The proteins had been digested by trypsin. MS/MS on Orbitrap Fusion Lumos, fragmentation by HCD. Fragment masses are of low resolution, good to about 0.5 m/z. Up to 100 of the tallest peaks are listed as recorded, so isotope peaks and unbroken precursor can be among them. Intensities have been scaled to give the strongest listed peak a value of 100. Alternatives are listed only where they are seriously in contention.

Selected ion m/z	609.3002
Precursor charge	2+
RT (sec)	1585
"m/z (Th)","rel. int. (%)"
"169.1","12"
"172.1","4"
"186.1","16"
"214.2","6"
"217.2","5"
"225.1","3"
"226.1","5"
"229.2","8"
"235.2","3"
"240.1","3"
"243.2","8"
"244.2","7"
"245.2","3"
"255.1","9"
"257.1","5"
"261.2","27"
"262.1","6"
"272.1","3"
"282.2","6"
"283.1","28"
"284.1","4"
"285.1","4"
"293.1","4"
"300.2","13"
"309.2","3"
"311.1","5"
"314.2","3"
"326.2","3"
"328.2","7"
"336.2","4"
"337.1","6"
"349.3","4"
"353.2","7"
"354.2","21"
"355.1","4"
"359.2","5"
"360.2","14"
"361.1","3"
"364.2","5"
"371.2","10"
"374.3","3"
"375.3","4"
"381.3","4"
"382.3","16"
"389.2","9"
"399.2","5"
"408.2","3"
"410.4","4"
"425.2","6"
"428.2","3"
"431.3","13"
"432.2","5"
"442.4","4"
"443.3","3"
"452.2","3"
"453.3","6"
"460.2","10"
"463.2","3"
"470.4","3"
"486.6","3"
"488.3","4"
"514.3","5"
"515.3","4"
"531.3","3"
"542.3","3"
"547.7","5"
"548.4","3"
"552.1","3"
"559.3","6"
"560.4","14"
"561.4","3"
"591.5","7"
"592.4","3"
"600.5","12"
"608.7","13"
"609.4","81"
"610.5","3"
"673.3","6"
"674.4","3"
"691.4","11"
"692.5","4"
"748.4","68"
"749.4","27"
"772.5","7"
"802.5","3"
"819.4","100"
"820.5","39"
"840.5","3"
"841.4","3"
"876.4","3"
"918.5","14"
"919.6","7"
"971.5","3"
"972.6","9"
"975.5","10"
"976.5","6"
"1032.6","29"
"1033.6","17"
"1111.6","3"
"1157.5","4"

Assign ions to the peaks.
169.1 = b2-NH3, 186.1 = b2, 225.1 = b3-H2O, 226.1 = b3-NH3, 261.2 = y2, 272.1 = a4, 282.2 = b4-H2O, 283.1 = b4-NH3, 300.2 = b4, 360.2 = y3, 361.1 = y3 M+1, 371.2 = a5, 381.3 = b5-H2O, 382.3 = b5-NH3, 399.2 = b5, 431.3 = y4, 432.2 = y4 M+1, 452.2 = b6-H2O, 453.3 = b6-NH3, 470.4 = b6, 560.4 = y5, 561.4 = y5 M+1, 600.5 = prec-H2O^2, 673.3 = y6-H2O, 691.4 = y6, 692.5 = y6 M+1, 748.4 = y7, 749.4 = y7 M+1, 802.5 = y8-NH3, 819.4 = y8, 820.5 = y8 M+1, 840.5 = b10-H2O, 918.5 = y9, 919.6 = y9 M+1, 975.5 = y10, 976.5 = y10 M+1, 1032.6 = y11, 1033.6 = y11 M+1

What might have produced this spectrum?
- ANGGVAGMEAVNK	firm

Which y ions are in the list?
y2, y3, y4, y5, y6, y7, y8, y9, y10 and y11.

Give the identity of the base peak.
Ion y8 is the peak at m/z 819.4: the last 8 residues (AGMEAVNK), charge 1+.